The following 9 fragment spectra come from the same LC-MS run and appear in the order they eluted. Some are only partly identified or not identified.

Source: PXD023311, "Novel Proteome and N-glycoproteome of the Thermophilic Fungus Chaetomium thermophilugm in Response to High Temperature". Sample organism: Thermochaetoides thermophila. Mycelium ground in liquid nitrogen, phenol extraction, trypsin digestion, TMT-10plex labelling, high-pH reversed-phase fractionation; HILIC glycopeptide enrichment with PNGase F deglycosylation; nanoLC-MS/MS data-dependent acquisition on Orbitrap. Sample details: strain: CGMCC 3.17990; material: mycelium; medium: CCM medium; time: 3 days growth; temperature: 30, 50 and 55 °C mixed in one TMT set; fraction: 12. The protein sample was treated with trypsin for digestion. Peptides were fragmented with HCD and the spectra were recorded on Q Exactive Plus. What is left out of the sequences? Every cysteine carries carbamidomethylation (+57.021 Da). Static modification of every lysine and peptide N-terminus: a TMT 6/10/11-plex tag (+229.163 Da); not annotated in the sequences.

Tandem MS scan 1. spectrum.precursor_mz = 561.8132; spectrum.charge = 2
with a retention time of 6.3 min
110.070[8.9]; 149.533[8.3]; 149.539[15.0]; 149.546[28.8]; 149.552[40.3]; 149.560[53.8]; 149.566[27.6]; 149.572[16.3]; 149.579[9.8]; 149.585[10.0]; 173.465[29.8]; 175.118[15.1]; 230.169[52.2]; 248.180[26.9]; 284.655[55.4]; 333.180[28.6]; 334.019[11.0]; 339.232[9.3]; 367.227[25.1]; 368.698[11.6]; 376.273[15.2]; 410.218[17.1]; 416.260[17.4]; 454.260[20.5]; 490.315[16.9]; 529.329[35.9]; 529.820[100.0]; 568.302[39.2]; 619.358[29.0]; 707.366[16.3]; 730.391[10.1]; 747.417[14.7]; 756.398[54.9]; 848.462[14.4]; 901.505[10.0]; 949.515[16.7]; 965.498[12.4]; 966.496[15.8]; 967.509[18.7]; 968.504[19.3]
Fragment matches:
| m/z | ion |
|---|---|
| 175.118 | y1 +R |
| 416.260 | y3 +IQ |
| 756.398 | y6 +PQD |
| 367.227 | b1 +H |
| 707.366 | b4 +PQD |
| 339.232 | a1 |
| 110.070 | Imm-H |
| 230.169 | whole tag |
Sequence: HPQDIQR, about even, 60%
Probably co-isolated: SHNPATTQENK [z=3] - y1 376.273, b2 454.260, y2 490.315, b3 568.302, y3 619.358, y4 747.417, y5 848.462, y6 949.515

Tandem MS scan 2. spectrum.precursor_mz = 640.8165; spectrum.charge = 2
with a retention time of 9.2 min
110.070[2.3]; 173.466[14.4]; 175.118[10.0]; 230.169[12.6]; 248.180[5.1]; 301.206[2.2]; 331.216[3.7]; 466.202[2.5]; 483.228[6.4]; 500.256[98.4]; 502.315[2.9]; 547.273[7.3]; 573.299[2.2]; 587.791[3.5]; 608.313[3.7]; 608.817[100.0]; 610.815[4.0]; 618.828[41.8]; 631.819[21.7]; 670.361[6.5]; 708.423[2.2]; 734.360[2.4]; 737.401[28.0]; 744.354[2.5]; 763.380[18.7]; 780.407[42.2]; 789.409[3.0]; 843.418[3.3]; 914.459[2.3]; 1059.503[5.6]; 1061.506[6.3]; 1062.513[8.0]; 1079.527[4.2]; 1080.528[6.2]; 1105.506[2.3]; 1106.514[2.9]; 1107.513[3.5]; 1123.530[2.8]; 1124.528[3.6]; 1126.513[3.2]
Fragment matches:
| m/z | ion |
|---|---|
| 175.118 | y1 +R |
| 734.360 | y6 |
| 301.206 | b1 +A |
| 547.273 | b3 +MD |
| 1106.514 | b8 |
| 670.361 | y6-CH4SO |
| 744.354 | b5-CH4SO |
| 843.418 | b6-CH4SO |
| 914.459 | b7-CH4SO |
| 608.817 | parent-CH4SO++ |
| 230.169 | whole tag |
| 1107.513 | b8 isotope |
Sequence: AMDNM[+15.9949]VAQR, highly likely, 90%
PTMs: oxidation on M5 | Elemental formula: C48[13C]4H90N15[15N]O17S2 | Precursor error: -2.4 ppm | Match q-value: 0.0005 | Organism: Chaetomium thermophilum

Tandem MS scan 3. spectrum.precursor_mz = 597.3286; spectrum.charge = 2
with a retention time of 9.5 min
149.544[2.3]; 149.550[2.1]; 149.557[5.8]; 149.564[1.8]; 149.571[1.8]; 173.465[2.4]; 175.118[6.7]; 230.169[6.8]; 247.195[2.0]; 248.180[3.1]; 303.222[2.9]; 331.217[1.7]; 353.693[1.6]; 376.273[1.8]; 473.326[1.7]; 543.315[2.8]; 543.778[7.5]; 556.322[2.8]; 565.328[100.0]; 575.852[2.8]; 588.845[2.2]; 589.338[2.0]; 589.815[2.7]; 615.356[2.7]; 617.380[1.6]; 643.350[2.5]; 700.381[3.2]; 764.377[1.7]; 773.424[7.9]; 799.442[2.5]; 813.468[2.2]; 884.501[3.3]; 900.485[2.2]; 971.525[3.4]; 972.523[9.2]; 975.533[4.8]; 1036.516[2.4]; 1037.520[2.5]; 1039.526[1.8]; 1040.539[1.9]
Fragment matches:
| m/z | ion |
|---|---|
| 175.118 | y1 +R |
| 615.356 | y6 |
| 331.217 | b1 +T |
| 764.377 | b5 |
| 799.442 | y8-CH4SO |
| 700.381 | b5-CH4SO |
| 813.468 | b6-CH4SO |
| 884.501 | b7-CH4SO |
| 303.222 | a1 |
| 565.328 | parent-CH4SO++ |
| 230.169 | whole tag |
Sequence: TM[+15.9949]TANLAAR, highly likely, 90%
PTMs: oxidation on M2 | Elemental formula: C46[13C]4H89N14[15N]O16S | Precursor error: -0.9 ppm | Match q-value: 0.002 | Organism: Chaetomium thermophilum

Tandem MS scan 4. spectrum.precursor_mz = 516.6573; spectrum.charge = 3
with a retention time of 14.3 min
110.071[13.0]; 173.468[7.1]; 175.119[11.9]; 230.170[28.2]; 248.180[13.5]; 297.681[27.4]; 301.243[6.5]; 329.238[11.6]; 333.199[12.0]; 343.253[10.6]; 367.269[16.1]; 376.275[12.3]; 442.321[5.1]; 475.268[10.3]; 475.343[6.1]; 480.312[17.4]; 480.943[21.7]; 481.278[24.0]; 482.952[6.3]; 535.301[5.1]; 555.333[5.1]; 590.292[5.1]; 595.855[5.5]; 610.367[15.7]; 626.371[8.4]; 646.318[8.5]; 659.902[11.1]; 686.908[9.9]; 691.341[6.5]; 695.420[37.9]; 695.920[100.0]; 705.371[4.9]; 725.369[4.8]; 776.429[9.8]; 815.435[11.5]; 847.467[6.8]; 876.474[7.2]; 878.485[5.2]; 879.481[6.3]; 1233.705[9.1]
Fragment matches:
| m/z | ion |
|---|---|
| 376.275 | y1 +K |
| 367.269 | y2++ +K |
| 610.367 | y6++ |
| 329.238 | b1 +V |
| 442.321 | b2 +L |
| 815.435 | b5 +EED |
| 301.243 | a1 |
| 230.170 | whole tag |
Sequence: VLEEDKK, highly likely, 90%
PTMs: only the fixed ones | Elemental formula: C61[13C]12H125N12[15N]3O20 | Precursor error: -2.5 ppm | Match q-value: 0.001 | Organism: Chaetomium thermophilum

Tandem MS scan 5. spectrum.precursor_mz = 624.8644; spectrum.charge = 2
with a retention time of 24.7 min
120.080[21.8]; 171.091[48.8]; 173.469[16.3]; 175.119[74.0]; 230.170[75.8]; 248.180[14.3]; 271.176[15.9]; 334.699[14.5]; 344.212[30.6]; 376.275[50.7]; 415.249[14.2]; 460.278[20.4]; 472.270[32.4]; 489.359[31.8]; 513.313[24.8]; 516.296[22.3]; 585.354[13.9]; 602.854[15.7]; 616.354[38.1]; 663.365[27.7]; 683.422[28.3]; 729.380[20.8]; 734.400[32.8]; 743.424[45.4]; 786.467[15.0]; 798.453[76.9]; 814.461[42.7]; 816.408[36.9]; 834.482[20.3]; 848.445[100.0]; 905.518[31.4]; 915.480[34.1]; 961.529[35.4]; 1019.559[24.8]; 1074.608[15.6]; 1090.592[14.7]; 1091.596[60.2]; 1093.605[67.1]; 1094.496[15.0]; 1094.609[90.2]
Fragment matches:
| m/z | ion |
|---|---|
| 175.119 | y1 +R |
| 834.482 | y7 |
| 905.518 | y8 +A |
| 344.212 | b1 +N |
| 415.249 | b2 +A |
| 516.296 | b3 +T |
| 663.365 | b4 +F |
| 734.400 | b5 +A |
| 848.445 | b6 +N |
| 961.529 | b7 +I |
| 1074.608 | b8 +L |
| 271.176 | y2-NH3 |
| 616.354 | parent-NH3++ |
| 120.080 | Imm-F |
| 230.170 | whole tag |
Sequence: NATFANILR, almost certain, 99%
PTMs: only the fixed ones | Elemental formula: C53[13C]4H94N15[15N]O15 | Precursor error: -3.7 ppm | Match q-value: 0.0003 | Organism: Chaetomium thermophilum

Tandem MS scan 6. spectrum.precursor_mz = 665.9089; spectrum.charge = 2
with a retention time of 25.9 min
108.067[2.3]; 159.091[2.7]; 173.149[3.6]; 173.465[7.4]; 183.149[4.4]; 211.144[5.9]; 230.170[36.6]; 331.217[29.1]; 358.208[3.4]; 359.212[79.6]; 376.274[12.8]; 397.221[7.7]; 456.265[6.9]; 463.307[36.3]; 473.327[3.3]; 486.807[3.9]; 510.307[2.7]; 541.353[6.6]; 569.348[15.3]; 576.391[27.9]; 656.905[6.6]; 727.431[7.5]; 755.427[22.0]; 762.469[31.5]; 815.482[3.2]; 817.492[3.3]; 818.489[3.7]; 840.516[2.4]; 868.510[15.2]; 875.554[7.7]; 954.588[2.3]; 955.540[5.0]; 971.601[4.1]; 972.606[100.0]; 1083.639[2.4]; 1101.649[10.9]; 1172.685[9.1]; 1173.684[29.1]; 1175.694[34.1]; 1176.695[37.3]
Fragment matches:
| m/z | ion |
|---|---|
| 376.274 | y1 +K |
| 463.307 | y2 +S |
| 576.391 | y3 +I |
| 762.469 | y4 +W |
| 875.554 | y5 +L |
| 972.606 | y6 +P |
| 486.807 | y6++ |
| 359.212 | b1 +E |
| 456.265 | b2 +P |
| 569.348 | b3 +L |
| 755.427 | b4 +W |
| 868.510 | b5 +I |
| 955.540 | b6 +S |
| 954.588 | y6-H2O |
| 331.217 | a1 |
| 541.353 | a3 |
| 727.431 | a4 |
| 840.516 | a5 |
| 656.905 | parent-H2O++ |
| 183.149 | internal PL-CO |
| 211.144 | internal PL |
| 397.221 | internal PLW |
| 510.307 | internal PLWI |
| 159.091 | Imm-W |
| 230.170 | whole tag |
Sequence: EPLWISK, almost certain, 99%
PTMs: only the fixed ones | Elemental formula: C58[13C]8H105N11[15N]2O15 | Precursor error: -2.2 ppm | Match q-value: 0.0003 | Organism: Chaetomium thermophilum

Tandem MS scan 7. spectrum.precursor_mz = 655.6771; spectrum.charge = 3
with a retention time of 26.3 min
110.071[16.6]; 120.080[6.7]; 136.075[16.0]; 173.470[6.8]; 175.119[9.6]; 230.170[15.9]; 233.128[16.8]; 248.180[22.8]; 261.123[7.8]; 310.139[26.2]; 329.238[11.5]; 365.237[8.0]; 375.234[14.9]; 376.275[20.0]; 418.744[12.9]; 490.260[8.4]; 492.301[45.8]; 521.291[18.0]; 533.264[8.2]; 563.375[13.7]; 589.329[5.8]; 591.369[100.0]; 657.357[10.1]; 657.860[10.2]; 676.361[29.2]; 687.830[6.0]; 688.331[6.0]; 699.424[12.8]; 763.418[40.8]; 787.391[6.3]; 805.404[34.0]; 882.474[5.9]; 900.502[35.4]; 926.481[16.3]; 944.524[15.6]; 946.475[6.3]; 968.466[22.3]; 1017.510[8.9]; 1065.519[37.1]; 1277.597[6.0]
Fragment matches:
| m/z | ion |
|---|---|
| 175.119 | y1 +R |
| 375.234 | y3 +SL |
| 490.260 | y4 +D |
| 589.329 | y5 +V |
| 676.361 | y6 +S |
| 805.404 | y7 +E |
| 968.466 | y8 +Y |
| 1065.519 | y9 +P |
| 533.264 | y9++ |
| 1277.597 | y11 +PD |
| 687.830 | y12++ +P |
| 329.238 | b1 +V |
| 492.301 | b2 +Y |
| 591.369 | b3 +V |
| 900.502 | b6 +PPD |
| 787.391 | y7-H2O |
| 563.375 | a3 |
| 233.128 | internal PY-CO |
| 261.123 | internal PY |
| 310.139 | internal PPD |
| 136.075 | Imm-Y |
| 230.170 | whole tag |
| 688.331 | y12++ isotope |
Sequence: VYVPPDPYESVDSLR, almost certain, 99%
PTMs: only the fixed ones | Elemental formula: C87[13C]4H138N19[15N]O28 | Precursor error: +0.0 ppm | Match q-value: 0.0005 | Organism: Chaetomium thermophilum

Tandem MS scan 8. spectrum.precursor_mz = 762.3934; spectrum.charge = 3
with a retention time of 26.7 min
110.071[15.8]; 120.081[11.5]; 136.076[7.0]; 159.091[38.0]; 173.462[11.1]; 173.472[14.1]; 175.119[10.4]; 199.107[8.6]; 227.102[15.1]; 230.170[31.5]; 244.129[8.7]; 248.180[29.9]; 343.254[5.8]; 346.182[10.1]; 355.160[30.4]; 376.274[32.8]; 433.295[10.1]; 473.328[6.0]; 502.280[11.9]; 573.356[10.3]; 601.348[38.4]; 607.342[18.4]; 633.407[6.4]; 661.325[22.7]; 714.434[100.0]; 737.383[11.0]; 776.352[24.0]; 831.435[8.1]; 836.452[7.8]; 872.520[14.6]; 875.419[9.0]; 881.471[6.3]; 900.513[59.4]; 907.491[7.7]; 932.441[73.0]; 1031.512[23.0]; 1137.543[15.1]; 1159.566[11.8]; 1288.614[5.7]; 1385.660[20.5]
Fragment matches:
| m/z | ion |
|---|---|
| 175.119 | y1 +R |
| 346.182 | y3 +GN |
| 661.325 | y6 +SVE |
| 776.352 | y7 +D |
| 875.419 | y8 +V |
| 932.441 | y9 +G |
| 1031.512 | y10 +V |
| 1159.566 | y11 +Q |
| 1288.614 | y12 +E |
| 1385.660 | y13 +P |
| 502.280 | b3 +SQG |
| 601.348 | b4 +V |
| 714.434 | b5 +L |
| 900.513 | b6 +W |
| 573.356 | a4 |
| 872.520 | a6 |
| 199.107 | internal PE-CO |
| 227.102 | internal PE |
| 355.160 | internal PEQ |
| 159.091 | Imm-W |
| 230.170 | whole tag |
Sequence: SQGVLWPEQVGVDSVEGNR, almost certain, 99%
PTMs: only the fixed ones | Elemental formula: C96[13C]4H158N27[15N]O33 | Precursor error: -2.9 ppm | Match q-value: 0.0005 | Organism: Chaetomium thermophilum

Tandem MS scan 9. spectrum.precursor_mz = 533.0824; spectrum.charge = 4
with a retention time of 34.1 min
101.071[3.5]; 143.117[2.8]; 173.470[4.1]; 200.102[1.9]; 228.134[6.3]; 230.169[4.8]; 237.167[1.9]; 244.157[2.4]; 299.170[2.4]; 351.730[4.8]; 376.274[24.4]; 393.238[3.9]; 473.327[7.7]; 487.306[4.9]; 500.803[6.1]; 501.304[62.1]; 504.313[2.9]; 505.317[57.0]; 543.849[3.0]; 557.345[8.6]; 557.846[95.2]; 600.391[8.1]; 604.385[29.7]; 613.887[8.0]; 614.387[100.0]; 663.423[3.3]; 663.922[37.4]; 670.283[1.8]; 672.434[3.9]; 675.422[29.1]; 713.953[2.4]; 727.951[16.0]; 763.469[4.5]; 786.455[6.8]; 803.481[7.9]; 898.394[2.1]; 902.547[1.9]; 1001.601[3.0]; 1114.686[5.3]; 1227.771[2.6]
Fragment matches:
| m/z | ion |
|---|---|
| 376.274 | y1 +K |
| 505.317 | y2 +E |
| 604.385 | y3 +V |
| 675.422 | y4 +A |
| 803.481 | y5 +Q |
| 902.547 | y6 +V |
| 351.730 | b2++ +KD |
| 1001.601 | b5 +IAD |
| 501.304 | b5++ |
| 1114.686 | b6 +L |
| 557.846 | b6++ |
| 1227.771 | b7 +I |
| 614.387 | b7++ |
| 663.922 | b8++ +V |
| 727.951 | b9++ +Q |
| 763.469 | b10++ +A |
| 487.306 | y2-H2O |
| 244.157 | y2-H2O++ |
| 786.455 | y5-NH3 |
| 393.238 | y5-H2O++ |
| 200.102 | internal QA |
| 228.134 | internal VQ |
| 299.170 | internal VQA |
| 101.071 | Imm-Q |
| 230.169 | whole tag |
Sequence: KDIADLIVQAVEK, almost certain, 99%
PTMs: only the fixed ones | Elemental formula: C88[13C]12H172N19[15N]3O27 | Precursor error: -3.3 ppm | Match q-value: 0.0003 | Organism: Chaetomium thermophilum